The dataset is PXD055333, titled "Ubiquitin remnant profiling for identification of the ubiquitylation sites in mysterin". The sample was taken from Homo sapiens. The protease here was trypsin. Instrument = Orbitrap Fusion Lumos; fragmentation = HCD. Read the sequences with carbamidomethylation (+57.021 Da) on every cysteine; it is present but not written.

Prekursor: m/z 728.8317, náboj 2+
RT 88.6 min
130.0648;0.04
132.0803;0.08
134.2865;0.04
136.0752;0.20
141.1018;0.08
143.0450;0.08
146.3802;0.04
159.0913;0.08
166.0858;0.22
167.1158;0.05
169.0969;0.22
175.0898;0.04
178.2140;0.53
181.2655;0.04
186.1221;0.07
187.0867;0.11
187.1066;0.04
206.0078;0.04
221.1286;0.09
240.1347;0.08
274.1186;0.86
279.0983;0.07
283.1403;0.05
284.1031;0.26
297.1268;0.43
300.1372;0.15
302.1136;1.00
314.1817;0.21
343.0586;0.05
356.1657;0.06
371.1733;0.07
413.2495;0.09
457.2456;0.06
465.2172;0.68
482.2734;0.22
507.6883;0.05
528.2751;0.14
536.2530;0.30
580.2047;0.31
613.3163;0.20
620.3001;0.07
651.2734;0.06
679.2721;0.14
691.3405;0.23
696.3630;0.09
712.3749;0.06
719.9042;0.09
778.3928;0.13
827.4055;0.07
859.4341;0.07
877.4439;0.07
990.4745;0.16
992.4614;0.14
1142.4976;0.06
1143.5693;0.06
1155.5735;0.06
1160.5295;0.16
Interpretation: DWYDVK[GG]APAMF [confident, 99%]
PTMs: a diglycine remnant of ubiquitin on K6
Theoretical neutral mass: 1455.6493 Da
Error: -0.3 ppm
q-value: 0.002
Observed mass: 1455.649 Da
Residues whose order the peaks leave open: D1-W2, Y3-D4, P8-A9
Matched peaks:
- 302.1136: b2
- 274.1186: a2
- 465.2172: y4
- 297.1268: y2
- 580.2047: b4
- 536.2530: y5
- 284.1031: b2-H2O
- 482.2734: internal K[GG]APA
- 169.0969: internal AP
- 166.0858: y1
- 314.1817: internal K[GG]A
- 136.0752: Y immonium
- 1160.5295: b9
- 300.1372: internal PAM
- 679.2721: b5
- 528.2751: internal DVK[GG]A
- 778.3928: y6
- 413.2495: internal VK[GG]A
- 240.1347: internal APA
- 159.0913: W immonium
- 141.1018: internal AP-CO
- 371.1733: internal APAM
- 279.0983: internal YD
- 620.3001: internal YDVK[GG]
- 651.2734: a5